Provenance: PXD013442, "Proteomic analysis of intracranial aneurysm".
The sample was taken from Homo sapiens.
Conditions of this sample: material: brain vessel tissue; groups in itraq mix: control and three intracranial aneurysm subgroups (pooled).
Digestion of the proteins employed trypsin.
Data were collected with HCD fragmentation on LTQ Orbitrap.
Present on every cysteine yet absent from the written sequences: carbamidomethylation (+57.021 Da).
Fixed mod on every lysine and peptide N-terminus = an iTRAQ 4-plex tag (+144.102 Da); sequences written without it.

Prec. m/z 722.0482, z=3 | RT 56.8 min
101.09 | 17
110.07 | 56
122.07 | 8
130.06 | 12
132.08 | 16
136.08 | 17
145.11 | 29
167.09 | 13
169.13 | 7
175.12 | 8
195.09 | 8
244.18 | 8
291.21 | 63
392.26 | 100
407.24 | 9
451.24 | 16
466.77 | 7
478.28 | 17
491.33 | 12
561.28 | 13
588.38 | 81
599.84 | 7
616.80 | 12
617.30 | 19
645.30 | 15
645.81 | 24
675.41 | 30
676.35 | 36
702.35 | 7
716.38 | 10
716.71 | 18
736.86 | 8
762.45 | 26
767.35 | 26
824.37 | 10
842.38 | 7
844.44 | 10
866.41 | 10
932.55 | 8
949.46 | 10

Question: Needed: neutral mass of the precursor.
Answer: With 1.00728 as the proton mass, (m/z − 1.00728) × 3 = 2163.123 Da.

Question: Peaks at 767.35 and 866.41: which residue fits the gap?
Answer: The peaks are 99.06 apart, matching valine (V) with residue mass 99.07.

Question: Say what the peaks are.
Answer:
immonium H	110.07
immonium Y	136.08
intact tag	145.11
b1	244.18
y1	291.21
y2	392.26
b2	407.24
b3	478.28
y3	491.33
y4	588.38
b9++	616.80
b9++ M+1	617.30
b10++	645.30
y5	675.41
y6	762.45
b5	767.35
b6	866.41
y8	932.55
b7-H2O	949.46

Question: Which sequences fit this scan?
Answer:
1. VYACEVTHQGLSSPVTK [99%]

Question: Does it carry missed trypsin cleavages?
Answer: It has none.